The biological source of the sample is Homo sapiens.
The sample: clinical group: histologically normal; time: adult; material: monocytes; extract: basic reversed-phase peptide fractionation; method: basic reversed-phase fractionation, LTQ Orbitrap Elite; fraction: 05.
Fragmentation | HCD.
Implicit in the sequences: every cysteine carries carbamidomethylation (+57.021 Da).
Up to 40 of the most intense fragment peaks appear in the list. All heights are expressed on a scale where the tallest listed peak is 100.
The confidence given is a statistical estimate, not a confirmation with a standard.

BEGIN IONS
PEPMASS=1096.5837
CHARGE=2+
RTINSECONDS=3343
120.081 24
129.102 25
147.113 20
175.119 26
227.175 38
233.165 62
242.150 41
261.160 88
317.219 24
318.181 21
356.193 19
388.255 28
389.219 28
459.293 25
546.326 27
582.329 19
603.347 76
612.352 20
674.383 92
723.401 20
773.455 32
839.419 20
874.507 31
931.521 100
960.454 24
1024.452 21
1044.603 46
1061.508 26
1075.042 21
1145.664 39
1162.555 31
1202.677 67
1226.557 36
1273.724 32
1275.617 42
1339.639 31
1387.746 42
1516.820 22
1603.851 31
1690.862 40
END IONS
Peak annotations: 147.113 (y1 +K), 317.219 (y3 +GL), 388.255 (y4 +A), 459.293 (y5 +A), 546.326 (y6 +S), 603.347 (y7 +G), 674.383 (y8 +A), 773.455 (y9 +V), 874.507 (y10 +T), 931.521 (y11 +G), 1044.603 (y12 +L), 1145.664 (y13 +T), 1202.677 (y14 +G), 1387.746 (y16 +NA), 1690.862 (y19 +SSE), 261.160 (b2 +LF), 129.102 (y1-H2O), 233.165 (a2), 242.150 (int LGA), 318.181 (int FLG), 389.219 (int FLGA), 120.081 (immonium F)
Sequence: LFLGASSENAGTLGTVAGSAAGLK
How sure: 0.99
Formula: C95H158N26O33
Protein: Multifunctional protein CAD (CAD, P27708)
Position in protein: 1533-1556
Taxon: Homo sapiens
Order not shown by the fragments: L1-F2, L3-A5, S6-E8, N9-A10, G22-L23